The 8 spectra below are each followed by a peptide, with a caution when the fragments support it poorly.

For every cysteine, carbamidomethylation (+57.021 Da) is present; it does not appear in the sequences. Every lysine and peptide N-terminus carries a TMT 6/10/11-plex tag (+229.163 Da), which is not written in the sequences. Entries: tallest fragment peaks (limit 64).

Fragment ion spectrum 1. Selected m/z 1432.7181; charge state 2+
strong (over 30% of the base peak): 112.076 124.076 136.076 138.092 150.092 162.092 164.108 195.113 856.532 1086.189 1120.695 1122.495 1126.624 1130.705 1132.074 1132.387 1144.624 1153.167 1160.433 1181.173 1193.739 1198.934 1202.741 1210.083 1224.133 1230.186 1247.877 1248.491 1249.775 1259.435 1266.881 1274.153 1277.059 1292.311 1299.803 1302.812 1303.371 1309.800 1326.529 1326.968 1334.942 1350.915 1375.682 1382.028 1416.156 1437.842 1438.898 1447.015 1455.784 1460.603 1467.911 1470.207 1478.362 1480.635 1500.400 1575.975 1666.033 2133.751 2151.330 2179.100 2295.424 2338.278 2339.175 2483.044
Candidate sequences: no peptide assigned
Precursor neutral mass: 2863.422 Da

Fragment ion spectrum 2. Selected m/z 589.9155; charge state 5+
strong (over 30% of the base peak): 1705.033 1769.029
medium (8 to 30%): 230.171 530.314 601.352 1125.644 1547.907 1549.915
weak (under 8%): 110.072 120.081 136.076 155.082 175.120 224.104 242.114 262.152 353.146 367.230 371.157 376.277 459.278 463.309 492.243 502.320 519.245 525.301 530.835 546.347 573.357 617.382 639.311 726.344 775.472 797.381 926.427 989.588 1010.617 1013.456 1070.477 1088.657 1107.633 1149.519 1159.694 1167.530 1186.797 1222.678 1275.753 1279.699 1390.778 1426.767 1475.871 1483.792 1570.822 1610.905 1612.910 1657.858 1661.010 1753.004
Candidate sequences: {"HASQKDYSSGFGGKYGVQADR": "90%"}
Explained intensity: 15%; Bonds covered: 11 of 20; Organism: Homo sapiens; Precursor neutral mass: 2944.541 Da
Assignments:
y1 175.120
y9 1222.678
y10 1279.699
y11 1426.767
y12 1483.792
y13 1570.822
y14 1657.858
b1 367.230
b3 525.301
b5 1010.617
b6 1125.644
b6-H2O 1107.633
immonium H 110.072
immonium F 120.081
immonium Y 136.076
tag ion 230.171

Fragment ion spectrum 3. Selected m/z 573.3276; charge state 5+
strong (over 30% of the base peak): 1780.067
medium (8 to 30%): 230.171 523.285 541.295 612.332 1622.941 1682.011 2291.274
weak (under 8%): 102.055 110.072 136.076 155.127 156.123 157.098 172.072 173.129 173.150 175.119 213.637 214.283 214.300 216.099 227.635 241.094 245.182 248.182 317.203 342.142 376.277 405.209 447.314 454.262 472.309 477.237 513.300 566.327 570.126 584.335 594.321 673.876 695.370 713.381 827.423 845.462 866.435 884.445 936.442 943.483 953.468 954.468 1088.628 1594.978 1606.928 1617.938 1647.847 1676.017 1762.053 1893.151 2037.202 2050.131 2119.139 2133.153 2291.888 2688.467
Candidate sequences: {"SHSATNGSIPSSSSKNEKK": "99%"}
Explained intensity: 38%; Bonds covered: 11 of 18; Organism: Homo sapiens; Precursor neutral mass: 2861.602 Da
Assignments:
y1 376.277
y2^3 245.182
y8 1594.978
y9 1682.011
b1 317.203
b2 454.262
b2^2 227.635
b3 541.295
b4 612.332
b5 713.381
b6 827.423
b7 884.445
b3-H2O 523.285
b4-H2O 594.321
b5-H2O 695.370
b6-H2O^2 405.209
b7-H2O 866.435
b8-H2O 953.468
b8-H2O^2 477.237
a3 513.300
a4 584.335
immonium E 102.055
immonium H 110.072
tag ion 230.171

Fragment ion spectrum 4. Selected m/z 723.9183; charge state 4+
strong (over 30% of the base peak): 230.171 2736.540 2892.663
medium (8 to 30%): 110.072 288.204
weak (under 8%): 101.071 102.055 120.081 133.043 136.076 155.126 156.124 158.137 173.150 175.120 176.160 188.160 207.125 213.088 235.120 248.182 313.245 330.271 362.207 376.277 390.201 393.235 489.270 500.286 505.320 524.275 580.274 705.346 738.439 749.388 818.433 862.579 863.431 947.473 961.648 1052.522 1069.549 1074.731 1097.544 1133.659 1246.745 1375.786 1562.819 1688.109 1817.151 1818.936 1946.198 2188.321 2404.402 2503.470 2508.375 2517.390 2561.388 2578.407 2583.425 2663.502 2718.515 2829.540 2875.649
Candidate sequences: {"CVSELEEEKQQLVKEK": "90%"}
Explained intensity: 49%; Bonds covered: 13 of 15; Organism: Homo sapiens; Precursor neutral mass: 2891.644 Da
Assignments:
y1 376.277
y2 505.320
y3 862.579
y4 961.648
y5 1074.731
y8 1688.109
y9 1817.151
y10 1946.198
y12 2188.321
y14 2404.402
y15 2503.470
b1 390.201
b2 489.270
b4 705.346
b5 818.433
b6 947.473
b9 1562.819
b11 1818.936
b15 2517.390
a1 362.207
p 2892.663
immonium Q 101.071
immonium E 102.055
immonium C(cam) 133.043
tag ion 230.171

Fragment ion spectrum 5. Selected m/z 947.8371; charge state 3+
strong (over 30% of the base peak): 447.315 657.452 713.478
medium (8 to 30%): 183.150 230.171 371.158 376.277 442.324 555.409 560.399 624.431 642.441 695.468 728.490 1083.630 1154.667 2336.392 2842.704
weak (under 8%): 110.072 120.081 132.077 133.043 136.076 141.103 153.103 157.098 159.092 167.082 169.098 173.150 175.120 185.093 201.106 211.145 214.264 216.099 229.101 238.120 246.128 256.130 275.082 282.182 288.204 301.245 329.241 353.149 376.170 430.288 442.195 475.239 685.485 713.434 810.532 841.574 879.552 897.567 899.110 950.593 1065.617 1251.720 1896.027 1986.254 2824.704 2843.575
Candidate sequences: no confident match
Precursor neutral mass: 2840.489 Da

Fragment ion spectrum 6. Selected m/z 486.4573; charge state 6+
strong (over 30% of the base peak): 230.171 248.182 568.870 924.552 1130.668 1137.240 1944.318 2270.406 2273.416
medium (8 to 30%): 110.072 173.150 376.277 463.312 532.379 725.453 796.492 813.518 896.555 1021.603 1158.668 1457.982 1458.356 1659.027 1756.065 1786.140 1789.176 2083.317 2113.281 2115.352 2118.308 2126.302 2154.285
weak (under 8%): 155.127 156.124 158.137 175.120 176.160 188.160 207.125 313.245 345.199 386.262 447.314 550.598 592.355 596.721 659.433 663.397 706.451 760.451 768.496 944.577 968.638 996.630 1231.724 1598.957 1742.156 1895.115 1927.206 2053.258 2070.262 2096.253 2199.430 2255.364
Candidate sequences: not identified
Precursor neutral mass: 2912.700 Da

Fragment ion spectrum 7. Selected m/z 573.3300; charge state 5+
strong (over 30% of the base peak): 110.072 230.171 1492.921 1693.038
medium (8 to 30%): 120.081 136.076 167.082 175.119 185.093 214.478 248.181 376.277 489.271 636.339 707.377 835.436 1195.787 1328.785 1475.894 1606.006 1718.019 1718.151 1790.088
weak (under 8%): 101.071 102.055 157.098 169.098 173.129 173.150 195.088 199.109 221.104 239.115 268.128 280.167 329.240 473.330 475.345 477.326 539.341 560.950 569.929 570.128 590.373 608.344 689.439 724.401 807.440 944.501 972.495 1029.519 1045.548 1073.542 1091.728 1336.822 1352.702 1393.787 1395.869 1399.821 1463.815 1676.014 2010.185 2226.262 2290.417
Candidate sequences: {"VCFAQHTPSLPAESPRPLKLR": "99%"}
Explained intensity: 78%; Bonds covered: 13 of 20; Organism: Homo sapiens; Precursor neutral mass: 2861.614 Da
Assignments:
y1 175.119
y8 1195.787
y10 1395.869
y11 1492.921
y12 1606.006
y13 1693.038
y14 1790.088
b1 329.240
b2 489.271
b3 636.339
b4 707.377
b5 835.436
b6 972.495
b7 1073.542
y7-NH3 1091.728
y11-NH3 1475.894
y13-NH3 1676.014
y16-H2O 2010.185
b10-H2O 1352.702
a3 608.344
a5 807.440
a6 944.501
a7 1045.548
p-NH3^5 569.929
int PS-CO 157.098
int PS-H2O 167.082
int PA 169.098
int PS 185.093
int TP 199.109
int HT-H2O 221.104
int HT 239.115
immonium Q 101.071
immonium E 102.055
immonium H 110.072
immonium F 120.081
tag ion 230.171
p-NH3^5+i 570.128

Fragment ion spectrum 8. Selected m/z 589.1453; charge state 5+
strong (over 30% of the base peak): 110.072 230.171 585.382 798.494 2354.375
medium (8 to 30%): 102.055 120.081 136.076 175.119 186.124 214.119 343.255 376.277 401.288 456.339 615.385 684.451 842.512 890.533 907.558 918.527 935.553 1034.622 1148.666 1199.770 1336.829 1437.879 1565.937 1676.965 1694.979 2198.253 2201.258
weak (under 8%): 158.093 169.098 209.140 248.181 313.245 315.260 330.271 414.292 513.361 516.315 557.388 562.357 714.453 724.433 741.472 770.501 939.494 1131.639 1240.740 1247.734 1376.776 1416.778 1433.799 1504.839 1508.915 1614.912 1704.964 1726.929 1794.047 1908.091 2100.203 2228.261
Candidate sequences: {"ILEVNHVNVEGATHKQVVDLIR": "99%"}
Explained intensity: 75%; Bonds covered: 20 of 21; Organism: Homo sapiens; Precursor neutral mass: 2940.690 Da
Assignments:
y1 175.119
y3 401.288
y4 516.315
y5 615.385
y6 714.453
y7 842.512
y8 1199.770
y9 1336.829
y10 1437.879
y11 1508.915
y12 1565.937
y13 1694.979
y14 1794.047
y15 1908.091
b1 343.255
b2 456.339
b3 585.382
b4 684.451
b5 798.494
b6 935.553
b7 1034.622
b8 1148.666
b9 1247.734
b10 1376.776
b11 1433.799
b12 1504.839
b15 2100.203
b16 2228.261
y1-NH3 158.093
y13-H2O 1676.965
b6-NH3 918.527
b8-NH3 1131.639
b11-NH3 1416.778
a1 315.260
a3 557.388
a5 770.501
a6 907.558
int VN-CO 186.124
int VN 214.119
int THKQ 724.433
immonium E 102.055
immonium H 110.072
tag ion 230.171

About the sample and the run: Organism of origin: Homo sapiens. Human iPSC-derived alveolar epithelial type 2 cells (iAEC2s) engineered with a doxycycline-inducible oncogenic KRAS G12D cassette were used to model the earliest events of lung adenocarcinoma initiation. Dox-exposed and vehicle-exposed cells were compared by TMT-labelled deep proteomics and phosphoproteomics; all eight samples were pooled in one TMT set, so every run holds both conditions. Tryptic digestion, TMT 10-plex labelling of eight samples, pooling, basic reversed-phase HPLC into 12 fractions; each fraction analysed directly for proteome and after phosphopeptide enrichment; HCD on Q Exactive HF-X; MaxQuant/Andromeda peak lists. The proteins underwent trypsin digestion. Instrument: Q Exactive HF-X. Multiply charged fragments may be listed at their singly charged m/z, since the data were charge-deconvoluted.